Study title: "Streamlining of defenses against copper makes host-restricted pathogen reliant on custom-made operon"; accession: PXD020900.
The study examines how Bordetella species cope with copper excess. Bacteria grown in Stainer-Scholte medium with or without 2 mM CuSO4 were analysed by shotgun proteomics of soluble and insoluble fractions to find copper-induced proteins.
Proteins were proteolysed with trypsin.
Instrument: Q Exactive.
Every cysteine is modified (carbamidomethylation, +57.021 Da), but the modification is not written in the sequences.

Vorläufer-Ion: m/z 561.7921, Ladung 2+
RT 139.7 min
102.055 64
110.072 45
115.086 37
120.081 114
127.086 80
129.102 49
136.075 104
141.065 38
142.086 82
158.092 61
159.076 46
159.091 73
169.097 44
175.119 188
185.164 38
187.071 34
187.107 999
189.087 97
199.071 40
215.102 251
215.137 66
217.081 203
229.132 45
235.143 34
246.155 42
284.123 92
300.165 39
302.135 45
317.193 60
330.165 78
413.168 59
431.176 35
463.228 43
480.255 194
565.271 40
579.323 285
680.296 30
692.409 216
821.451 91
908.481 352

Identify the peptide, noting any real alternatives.
DVSEIVYAAR 0.99

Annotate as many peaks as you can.
- 175.12: y1
- 246.16: y2
- 317.19: y3
- 480.26: y4
- 579.32: y5
- 692.41: y6
- 821.45: y7
- 908.48: y8
- 215.10: b2
- 302.14: b3
- 431.18: b4
- 158.09: y1-NH3
- 229.13: y2-NH3
- 300.17: y3-NH3
- 463.23: y4-NH3
- 284.12: b3-H2O
- 413.17: b4-H2O
- 187.11: a2
- 189.09: internal SE-CO
- 199.07: internal SE-H2O
- 217.08: internal SE
- 330.17: internal SEI
- 102.06: imm. E
- 136.08: imm. Y

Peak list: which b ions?
b2, b3 and b4.